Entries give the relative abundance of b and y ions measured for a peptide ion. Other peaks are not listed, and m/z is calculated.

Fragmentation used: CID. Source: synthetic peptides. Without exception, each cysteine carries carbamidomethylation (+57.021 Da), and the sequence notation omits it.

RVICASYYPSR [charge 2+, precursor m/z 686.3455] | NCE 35
256.1768 40 b2+
262.1510 20 y2+
343.1689 30 y5++
359.2037 140 y3+
369.2609 40 b3+
522.2671 100 y4+
529.2915 50 b4+
555.7737 40 b9++
600.3286 80 b5+
772.3624 110 y6+
843.3995 150 y7+
850.4240 380 b7+
1003.4302 150 y8+
1013.4873 999 b8+
1110.5400 10 b9+
1116.5143 260 y9+
1197.5721 340 b10+
1215.5826 350 y10+

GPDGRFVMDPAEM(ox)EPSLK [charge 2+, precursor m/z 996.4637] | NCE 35
444.2816 180 y4+
483.2310 20 b5+
573.3243 20 y5+
630.2994 20 b6+
681.8176 10 y12++
710.3052 10 b13++
720.3597 90 y6+
729.3679 40 b7+
833.4024 70 y14++
849.4022 40 y7+
860.4083 60 b8+
861.9131 470 y15++
866.8689 30 b16++
919.4266 100 y16++
923.4109 80 b17++
967.9529 50 y17++
975.4353 999 b9+
1017.4921 629 y9+
1132.5190 40 y10+
1143.5251 30 b11+
1263.5596 20 y11+
1272.5677 90 b12+
1362.6279 10 y12+
1419.6031 40 b13+
1509.6964 20 y13+
1548.6458 190 b14+
1845.8146 10 b17+

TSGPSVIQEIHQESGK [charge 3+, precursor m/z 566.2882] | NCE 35
189.0870 30 b2+
399.7089 10 y7++
528.2595 10 y9++
529.2617 10 b6+
548.2675 20 y5+
584.8015 110 y10++
634.3357 30 y11++
677.8517 30 y12++
726.3781 210 y13++
754.8888 999 y14++
798.4105 110 y7+

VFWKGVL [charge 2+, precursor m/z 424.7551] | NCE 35
132.1019 30 y1+
247.1441 390 b2+
359.2078 20 b6++
375.2209 30 y6++
416.2867 40 y4+
602.3661 999 y5+
717.4083 140 b6+
749.4344 90 y6+